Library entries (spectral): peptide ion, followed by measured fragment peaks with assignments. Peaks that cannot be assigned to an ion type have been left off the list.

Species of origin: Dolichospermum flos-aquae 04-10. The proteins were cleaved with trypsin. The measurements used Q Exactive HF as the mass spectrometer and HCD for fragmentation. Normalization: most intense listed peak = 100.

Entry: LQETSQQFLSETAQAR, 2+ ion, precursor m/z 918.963
mz 101.072 intensity 13 "Imm-Q"
mz 175.120 intensity 19 "y1"
mz 213.088 intensity 9 "int. ET-H2O"
mz 216.099 intensity 9 "int. SQ"
mz 225.124 intensity 26 "b2-NH3"
mz 231.099 intensity 5 "int. ET"
mz 240.099 intensity 5 "int. QE-H2O"
mz 242.151 intensity 83 "b2"
mz 246.157 intensity 21 "y2"
mz 257.125 intensity 5 "int. QQ"
mz 258.110 intensity 16 "int. QE"
mz 299.136 intensity 5 "int. TSQ-H2O"
mz 317.147 intensity 6 "int. TSQ"
mz 341.147 intensity 8 "int. QET-H2O"
mz 344.158 intensity 5 "int. SQQ"
mz 354.167 intensity 6 "b3-NH3"
mz 357.190 intensity 6 "y3-NH3"
mz 359.158 intensity 7 "int. QET"
mz 371.194 intensity 29 "b3"
mz 374.217 intensity 14 "y3"
mz 445.206 intensity 6 "int. TSQQ"
mz 445.253 intensity 20 "y4"
mz 446.191 intensity 4 "int. QETS"
mz 454.233 intensity 4 "b4-H2O"
mz 472.244 intensity 8 "b4"
mz 541.265 intensity 7 "b5-H2O"
mz 546.302 intensity 39 "y5"
mz 675.345 intensity 23 "y6"
mz 687.340 intensity 4 "b6"
mz 744.365 intensity 4 "y7-H2O"
mz 745.351 intensity 4 "y7-NH3"
mz 762.378 intensity 100 "y7"
mz 815.397 intensity 6 "b7"
mz 875.462 intensity 77 "y8"
mz 1004.525 intensity 4 "y9-H2O"
mz 1022.531 intensity 93 "y9"
mz 1132.578 intensity 6 "y10-H2O"
mz 1133.568 intensity 16 "y10-NH3"
mz 1150.591 intensity 64 "y10"
mz 1261.625 intensity 9 "y11-NH3"
mz 1278.651 intensity 32 "y11"
mz 1365.682 intensity 39 "y12"
mz 1466.731 intensity 30 "y13"
mz 1577.756 intensity 5 "y14-H2O"
mz 1595.775 intensity 26 "y14"
ID confidence: high